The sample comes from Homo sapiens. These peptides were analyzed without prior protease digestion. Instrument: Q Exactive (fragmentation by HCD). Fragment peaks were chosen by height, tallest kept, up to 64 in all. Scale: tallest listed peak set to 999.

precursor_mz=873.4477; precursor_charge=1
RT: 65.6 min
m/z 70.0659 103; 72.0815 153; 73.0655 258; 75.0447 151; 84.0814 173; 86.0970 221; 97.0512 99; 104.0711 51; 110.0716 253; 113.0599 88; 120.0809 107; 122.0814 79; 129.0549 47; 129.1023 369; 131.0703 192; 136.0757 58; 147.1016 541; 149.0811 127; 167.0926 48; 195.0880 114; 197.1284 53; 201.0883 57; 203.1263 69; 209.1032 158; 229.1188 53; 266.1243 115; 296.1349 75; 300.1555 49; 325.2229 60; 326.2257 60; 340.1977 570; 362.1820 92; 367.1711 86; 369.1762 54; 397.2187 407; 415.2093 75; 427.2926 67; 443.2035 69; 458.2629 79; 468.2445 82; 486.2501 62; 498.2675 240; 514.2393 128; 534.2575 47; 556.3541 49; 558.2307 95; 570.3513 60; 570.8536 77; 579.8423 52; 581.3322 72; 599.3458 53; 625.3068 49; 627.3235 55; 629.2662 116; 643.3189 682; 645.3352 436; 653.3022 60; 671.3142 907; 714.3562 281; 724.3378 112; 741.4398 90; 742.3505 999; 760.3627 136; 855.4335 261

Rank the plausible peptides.
IDFTGHAL
ID confidence: high
Next best: none in contention

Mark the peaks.
86.0970,imm L/I
110.0716,imm H
120.0809,imm F
167.0926,int. GH-CO
195.0880,int. GH
209.1032,int. HA
229.1188,b2
266.1243,int. GHA
296.1349,int. TGH
340.1977,y3
367.1711,int. TGHA
397.2187,y4
443.2035,int. FTGH
498.2675,y5
534.2575,b5
627.3235,y6-H2O
643.3189,a6
645.3352,y6
653.3022,b6-H2O
671.3142,b6
714.3562,a7
724.3378,b7-H2O
742.3505,b7
760.3627,y7
855.4335,precursor-H2O

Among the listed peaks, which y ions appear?
y3, y4, y5, y6 and y7.

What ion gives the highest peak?
That's b7 at m/z 742.3505, in other words the first 7 residues (IDFTGHA), charge 1+.

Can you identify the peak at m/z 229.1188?
That's b2 at m/z 229.1188, in other words the first 2 residues (ID), charge 1+.

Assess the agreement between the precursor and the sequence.
Expected m/z 873.4465; deviation +1.4 ppm.